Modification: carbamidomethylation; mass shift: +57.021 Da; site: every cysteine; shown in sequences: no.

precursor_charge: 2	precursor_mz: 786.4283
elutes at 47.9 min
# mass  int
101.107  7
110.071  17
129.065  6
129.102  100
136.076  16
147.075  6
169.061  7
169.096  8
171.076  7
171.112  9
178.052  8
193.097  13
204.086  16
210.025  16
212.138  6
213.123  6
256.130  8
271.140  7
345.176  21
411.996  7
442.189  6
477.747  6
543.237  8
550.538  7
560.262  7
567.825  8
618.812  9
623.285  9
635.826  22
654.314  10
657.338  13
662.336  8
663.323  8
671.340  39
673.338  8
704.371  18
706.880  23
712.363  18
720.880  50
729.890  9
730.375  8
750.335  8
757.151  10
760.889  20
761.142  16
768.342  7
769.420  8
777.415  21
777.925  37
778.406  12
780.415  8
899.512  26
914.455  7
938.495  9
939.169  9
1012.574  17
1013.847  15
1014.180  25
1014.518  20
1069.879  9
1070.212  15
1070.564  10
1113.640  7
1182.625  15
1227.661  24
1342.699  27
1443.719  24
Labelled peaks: b13++ 720.880, b12++ 671.340, p-NH3++ 777.925, y12 1342.699, y8 899.512, y13 1443.719, y11 1227.661, b11++ 635.826, p-H2O++ 777.415, b3 345.176, b13-NH3++ 712.363, y9 1012.574, b5-NH3 543.237, b6 673.338, b12-H2O++ 662.336, y10 1113.640, b5 560.262, internal AQA 271.140, a1 101.107, b4-NH3 442.189, b2-H2O 212.138, b2-NH3 213.123
Proposed sequence: KTDNTLNQRAQAVL
How sure: confident, 99%
Chemical formula: C65H114N22O23
Calculated mass: 1570.8427 Da
Mass error: -0.4 ppm
Bond coverage: 9 of 13
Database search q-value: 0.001
Protein: Polypyrimidine tract-binding protein 2 (PTBP2, Q9UKA9)
Location: 137-150
Protein's organism: Homo sapiens
Neutral mass: 1570.842 Da
Stretches of unproven order: N7-Q11

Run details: Taxon: Homo sapiens. Sample conditions: material: prefrontal cortex, sarkosyl-insoluble filament extract; clinical group: FTLD-TDP type C; extract: sarkosyl-insoluble, chymotrypsin digest; fraction: 4. The peptides come from proteins digested with chymotrypsin. Instrument: Q Exactive Plus, HCD.